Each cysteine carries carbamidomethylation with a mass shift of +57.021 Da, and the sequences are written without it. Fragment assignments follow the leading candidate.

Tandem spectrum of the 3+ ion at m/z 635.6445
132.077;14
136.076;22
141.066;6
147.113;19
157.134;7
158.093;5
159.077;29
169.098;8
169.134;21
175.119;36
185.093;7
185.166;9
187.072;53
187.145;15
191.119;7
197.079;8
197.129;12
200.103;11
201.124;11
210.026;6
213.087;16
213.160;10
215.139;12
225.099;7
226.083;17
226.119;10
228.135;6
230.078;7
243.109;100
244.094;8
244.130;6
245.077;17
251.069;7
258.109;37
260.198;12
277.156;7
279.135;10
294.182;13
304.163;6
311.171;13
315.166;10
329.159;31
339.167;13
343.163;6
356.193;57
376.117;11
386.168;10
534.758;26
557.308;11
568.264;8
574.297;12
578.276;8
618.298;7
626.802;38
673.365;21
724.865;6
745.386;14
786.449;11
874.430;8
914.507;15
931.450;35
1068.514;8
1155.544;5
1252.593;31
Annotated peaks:
158.093  y1-NH3
159.077  a2
175.119  y1
187.072  b2
200.103  internal AAG
226.119  internal GAP
258.109  b3
294.182  internal PVP
343.163  internal TSPG
386.168  b5
534.758  y10++
557.308  y5
578.276  y11++
626.802  y12++
724.865  y14++
745.386  y7
874.430  y8
931.450  y9
1068.514  y10
1155.544  y11
1252.593  y12
Rank 1: DAAAGAPVPSHGETSPGIDR
Confidence: near certain, 99%
Could also be: none close
Molecular formula: C79H125N25O30 | Explained intensity: 39% | Backbone bonds with an ion: 12 of 19 | Neutral mass: 1903.912 Da

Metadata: Conditions of this sample: organism: Montipora capitata; material: coral tissue and skeletal matrix. For digestion, trypsin was used. Spectra were acquired by HCD fragmentation; the instrument was Q Exactive.